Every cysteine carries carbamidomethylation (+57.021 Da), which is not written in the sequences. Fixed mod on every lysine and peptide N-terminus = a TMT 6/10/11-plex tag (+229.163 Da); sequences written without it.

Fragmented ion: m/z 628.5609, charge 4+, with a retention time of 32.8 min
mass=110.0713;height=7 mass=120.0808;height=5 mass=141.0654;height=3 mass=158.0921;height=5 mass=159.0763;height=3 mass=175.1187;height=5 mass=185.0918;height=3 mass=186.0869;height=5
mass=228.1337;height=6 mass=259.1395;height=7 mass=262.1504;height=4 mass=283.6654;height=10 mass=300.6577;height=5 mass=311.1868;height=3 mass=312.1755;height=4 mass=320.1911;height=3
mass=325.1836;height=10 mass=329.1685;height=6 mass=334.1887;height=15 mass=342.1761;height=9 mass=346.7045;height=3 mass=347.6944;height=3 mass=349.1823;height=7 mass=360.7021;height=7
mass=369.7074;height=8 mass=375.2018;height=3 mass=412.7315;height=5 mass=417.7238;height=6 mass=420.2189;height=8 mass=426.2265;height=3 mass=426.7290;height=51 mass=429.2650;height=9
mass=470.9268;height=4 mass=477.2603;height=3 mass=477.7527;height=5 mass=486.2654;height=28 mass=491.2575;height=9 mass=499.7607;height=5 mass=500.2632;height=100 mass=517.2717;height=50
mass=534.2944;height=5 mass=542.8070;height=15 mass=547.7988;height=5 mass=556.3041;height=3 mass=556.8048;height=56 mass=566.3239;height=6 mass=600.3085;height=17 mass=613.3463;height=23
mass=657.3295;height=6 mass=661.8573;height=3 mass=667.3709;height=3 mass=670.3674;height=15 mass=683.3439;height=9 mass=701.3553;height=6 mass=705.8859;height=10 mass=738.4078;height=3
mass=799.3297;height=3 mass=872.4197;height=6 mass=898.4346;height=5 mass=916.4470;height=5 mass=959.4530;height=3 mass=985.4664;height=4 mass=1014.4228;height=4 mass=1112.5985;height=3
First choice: GAAHTANFLLNASGGTTT(+79.97)PASSR
Estimated confidence: secure
Alternatives: n/a
Mods: phosphorylation on T18
Elemental formula: C100[13C]4H169N31[15N]O38P
Calculated mass: 2510.2118 Da
Precursor error: +1.1 ppm
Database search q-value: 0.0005
Stretches of unproven order: G1-A3, G14-T16, T17-T18
Labelled peaks:
mass=110.0713;height=7(Imm-H) mass=120.0808;height=5(Imm-F) mass=141.0654;height=3(int. AS-H2O) mass=158.0921;height=5(y1-NH3) mass=159.0763;height=3(int. AS) mass=175.1187;height=5(y1) mass=185.0918;height=3(unassigned) mass=186.0869;height=5(int. AN)
mass=228.1337;height=6(int. LN) mass=259.1395;height=7(y5++) mass=262.1504;height=4(y2) mass=283.6654;height=10(b4++) mass=300.6577;height=5(y6-H3PO4++) mass=311.1868;height=3(unassigned) mass=312.1755;height=4(unassigned) mass=320.1911;height=3(unassigned)
mass=325.1836;height=10(b5-H2O++) mass=329.1685;height=6(unassigned) mass=334.1887;height=15(b5++) mass=342.1761;height=9(unassigned) mass=346.7045;height=3(unassigned) mass=347.6944;height=3(unassigned) mass=349.1823;height=7(y3) mass=360.7021;height=7(b6-H2O++)
mass=369.7074;height=8(b6++) mass=375.2018;height=3(int. NFL) mass=412.7315;height=5(unassigned) mass=417.7238;height=6(b7-H2O++) mass=420.2189;height=8(y4) mass=426.2265;height=3(unassigned) mass=426.7290;height=51(b7++) mass=429.2650;height=9(b3)
mass=470.9268;height=4(unassigned) mass=477.2603;height=3(unassigned) mass=477.7527;height=5(unassigned) mass=486.2654;height=28(unassigned) mass=491.2575;height=9(b8-H2O++) mass=499.7607;height=5(unassigned) mass=500.2632;height=100(b8++) mass=517.2717;height=50(y5)
mass=534.2944;height=5(unassigned) mass=542.8070;height=15(unassigned) mass=547.7988;height=5(b9-H2O++) mass=556.3041;height=3(unassigned) mass=556.8048;height=56(b9++) mass=566.3239;height=6(b4) mass=600.3085;height=17(y6-H3PO4) mass=613.3463;height=23(b10++)
mass=657.3295;height=6(unassigned) mass=661.8573;height=3(b11-NH3++) mass=667.3709;height=3(b5) mass=670.3674;height=15(b11++) mass=683.3439;height=9(unassigned) mass=701.3553;height=6(y7-H3PO4) mass=705.8859;height=10(b12++) mass=738.4078;height=3(b6)
mass=799.3297;height=3(y7) mass=872.4197;height=6(unassigned) mass=898.4346;height=5(unassigned) mass=916.4470;height=5(y10-H3PO4) mass=959.4530;height=3(unassigned) mass=985.4664;height=4(unassigned) mass=1014.4228;height=4(y10) mass=1112.5985;height=3(b9)

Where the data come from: Organism(s): Danio rerio. Experimental condition: material: liver; extract: IMAC phosphopeptide enrichment; tmt mix: wild type and elovl6 knockout livers. Digestion of the proteins employed trypsin. Spectra from Q Exactive Plus, fragmentation method HCD.